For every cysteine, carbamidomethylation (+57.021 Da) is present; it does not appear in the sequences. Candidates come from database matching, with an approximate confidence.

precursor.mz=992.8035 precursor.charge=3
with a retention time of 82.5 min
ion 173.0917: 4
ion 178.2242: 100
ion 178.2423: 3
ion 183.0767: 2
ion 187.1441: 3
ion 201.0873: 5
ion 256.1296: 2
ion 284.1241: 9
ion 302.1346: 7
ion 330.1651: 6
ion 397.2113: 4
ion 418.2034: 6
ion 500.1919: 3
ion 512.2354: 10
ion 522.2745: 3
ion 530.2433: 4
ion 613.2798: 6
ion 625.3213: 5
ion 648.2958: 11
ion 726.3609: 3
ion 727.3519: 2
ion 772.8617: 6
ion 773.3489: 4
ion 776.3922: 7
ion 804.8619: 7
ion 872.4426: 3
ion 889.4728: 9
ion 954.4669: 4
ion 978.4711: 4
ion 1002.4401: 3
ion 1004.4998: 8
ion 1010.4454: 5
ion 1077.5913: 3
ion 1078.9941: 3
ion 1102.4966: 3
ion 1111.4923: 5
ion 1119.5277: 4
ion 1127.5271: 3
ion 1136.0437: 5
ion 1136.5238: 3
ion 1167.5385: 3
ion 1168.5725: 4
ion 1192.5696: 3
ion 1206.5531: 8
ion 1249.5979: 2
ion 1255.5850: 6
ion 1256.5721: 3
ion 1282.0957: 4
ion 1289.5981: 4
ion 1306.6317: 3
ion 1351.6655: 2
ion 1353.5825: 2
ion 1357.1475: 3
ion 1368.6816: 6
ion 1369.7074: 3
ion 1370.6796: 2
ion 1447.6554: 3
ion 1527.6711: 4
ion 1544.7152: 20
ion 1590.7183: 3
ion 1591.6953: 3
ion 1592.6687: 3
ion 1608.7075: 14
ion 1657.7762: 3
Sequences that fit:
1. EATLDILTTHCIPSAM(ox)SDDLKTEERN (very strong)
PTMs: oxidation on M16 | Theoretical neutral mass: 2975.3852 Da | Mass error: +1.2 ppm | Matched intensity: 49%
Fragment ions: 173.0917: a2, 183.0767: b2-H2O, 201.0873: b2, 256.1296: internal PSA, 284.1241: b3-H2O, 302.1346: b3, 330.1651: internal TLD, 397.2113: b4-H2O, 418.2034: y3, 500.1919: internal TTHC, 512.2354: b5-H2O, 530.2433: b5, 625.3213: b6-H2O, 648.2958: y5, 772.8617: y14-CH4SO 2+, 776.3922: y6, 804.8619: y14 2+, 872.4426: y7-NH3, 889.4728: y7, 1004.4998: y8, 1102.4966: y9-NH3, 1119.5277: y9, 1167.5385: y20 2+, 1206.5531: y10, 1255.5850: b11, 1289.5981: y11-CH4SO, 1353.5825: y11, 1368.6816: b12, 1447.6554: y13-CH4SO, 1544.7152: y14-CH4SO, 1590.7183: y14-H2O, 1591.6953: y14-NH3, 1608.7075: y14

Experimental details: Origin (species): Arabidopsis thaliana. The study asks whether the Arabidopsis histone chaperone ASF1 works with the HIRA (H3.3) or CAF-1 (H3.1) deposition pathway. Immunoprecipitation-mass spectrometry of tagged ASF1A and ASF1B from inflorescences identified interacting proteins, alongside genetic, chromatin and transcriptomic analyses of asf1 mutants. Enzyme: trypsin. Note that fragmentation was by HCD.